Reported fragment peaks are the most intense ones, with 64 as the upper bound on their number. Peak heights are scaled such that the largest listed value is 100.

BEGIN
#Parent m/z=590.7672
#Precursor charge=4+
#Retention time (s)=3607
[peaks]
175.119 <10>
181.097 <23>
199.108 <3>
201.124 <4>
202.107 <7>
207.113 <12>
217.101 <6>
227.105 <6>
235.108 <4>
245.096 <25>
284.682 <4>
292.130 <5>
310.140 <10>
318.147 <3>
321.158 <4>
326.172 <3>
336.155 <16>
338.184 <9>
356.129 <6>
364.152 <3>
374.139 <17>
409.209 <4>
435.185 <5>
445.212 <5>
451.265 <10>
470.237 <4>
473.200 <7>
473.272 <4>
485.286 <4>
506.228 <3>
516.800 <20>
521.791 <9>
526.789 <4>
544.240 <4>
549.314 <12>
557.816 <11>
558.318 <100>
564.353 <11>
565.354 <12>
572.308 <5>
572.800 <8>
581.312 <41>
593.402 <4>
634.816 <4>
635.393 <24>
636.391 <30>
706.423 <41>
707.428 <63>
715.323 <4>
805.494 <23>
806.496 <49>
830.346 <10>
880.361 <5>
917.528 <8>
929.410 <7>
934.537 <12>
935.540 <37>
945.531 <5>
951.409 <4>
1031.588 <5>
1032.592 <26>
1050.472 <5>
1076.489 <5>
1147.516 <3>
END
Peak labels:
mz,ion
470.237,y4
181.097,y5^3 +A
715.323,y6 +C[Propionamide]
830.346,y7 +D
929.410,y8 +V
1076.489,y9 +F
1147.516,y10 +A
235.108,b2 +YA
227.105,y4-NH3^2
217.101,b2-H2O
207.113,a2
Suggested sequence: YADAYRNEMVAFVDC[Propionamide]AHEGK - very low
Neutral mass: 2359.040 Da

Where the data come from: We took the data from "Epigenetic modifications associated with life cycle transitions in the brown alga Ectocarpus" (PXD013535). Sample species: Ectocarpus siliculosus. The sample: strain: Ec32; material: histones from isolated nuclei; extract: acid-extracted histones, SDS-PAGE gel band, protease digest. Peptides were generated by digestion with trypsin. These are HCD spectra acquired on Q Exactive HF-X.